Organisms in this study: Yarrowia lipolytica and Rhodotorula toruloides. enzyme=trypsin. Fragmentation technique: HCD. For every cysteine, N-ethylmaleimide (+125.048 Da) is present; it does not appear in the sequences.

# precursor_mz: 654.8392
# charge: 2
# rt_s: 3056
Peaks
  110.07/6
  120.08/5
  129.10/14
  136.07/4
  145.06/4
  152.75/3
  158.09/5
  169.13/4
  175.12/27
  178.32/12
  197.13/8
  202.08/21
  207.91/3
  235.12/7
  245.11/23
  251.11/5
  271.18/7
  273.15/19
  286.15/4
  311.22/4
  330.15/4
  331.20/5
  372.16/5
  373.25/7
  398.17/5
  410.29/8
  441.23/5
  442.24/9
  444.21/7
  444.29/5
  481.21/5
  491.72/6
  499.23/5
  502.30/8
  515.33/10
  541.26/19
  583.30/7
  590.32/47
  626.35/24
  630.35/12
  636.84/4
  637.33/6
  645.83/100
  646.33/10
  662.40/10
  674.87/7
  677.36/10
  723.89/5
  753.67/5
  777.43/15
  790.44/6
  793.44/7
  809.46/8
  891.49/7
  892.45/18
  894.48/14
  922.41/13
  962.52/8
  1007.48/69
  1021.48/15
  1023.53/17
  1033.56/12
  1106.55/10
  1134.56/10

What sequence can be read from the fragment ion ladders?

Given a precursor m/z of 654.8392 and a charge of 2+, the neutral mass equals 1307.664 Da.

From the C-terminus, the y series, with water plus one proton (19.018) as its origin:
y1 175.12: +156.10 = R
y(n) 444.29: +269.17 = tentatively L/I + R, order unknown
y(n) 515.33: +71.04 = A
y(n) 662.40: +147.07 = F
y(n) 793.44: +131.04 = M
y(n) 894.48: +101.04 = T
y(n) 1023.53: +129.05 = E
Gap between the last y ion and the whole peptide (MH+): 285.14 = tentatively E + R, or V + W, order unknown

b ions in order from the N-terminus, measured from a proton (1.007):
b2 286.15: +285.14 = tentatively E + R, or V + W, order unknown
b(n) 922.41: +636.26 = a gap, left open
b(n) 1021.48: +99.07 = V
b(n) 1134.56: +113.08 = L/I
Delta mass, final b ion to full peptide (MH+ minus water): 156.10 = R

Between the cleavages of b 922.41 and y 444.29, by the precursor mass: 57.02 = G

Reading, N- to C-terminus: (285.14 Da)ETMFAGVLR (unresolved stretches are given as masses). Read L as L or I.

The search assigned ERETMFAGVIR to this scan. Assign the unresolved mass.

285.14: ER, 285.144 by calculation
The peptide's calculated mass is 1307.666 Da.

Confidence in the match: 99%
Fragment matches: 175.12 = y1; 444.29 = y4; 515.33 = y5; 662.40 = y6; 793.44 = y7; 894.48 = y8; 1023.53 = y9; 590.32 = y10^2; 286.15 = b2; 922.41 = b8; 1021.48 = b9; 1134.56 = b10; 158.09 = y1-NH3; 271.18 = y2-NH3; 398.17 = b3-NH3; 645.83 = prec-H2O^2; 646.33 = prec-NH3^2; 120.08 = immonium F
Another precursor seems to contribute: QFAATIASSVSAR [z=2] - 677.36 = y7; 790.44 = y8; 891.49 = y9; 962.52 = y10; 1033.56 = y11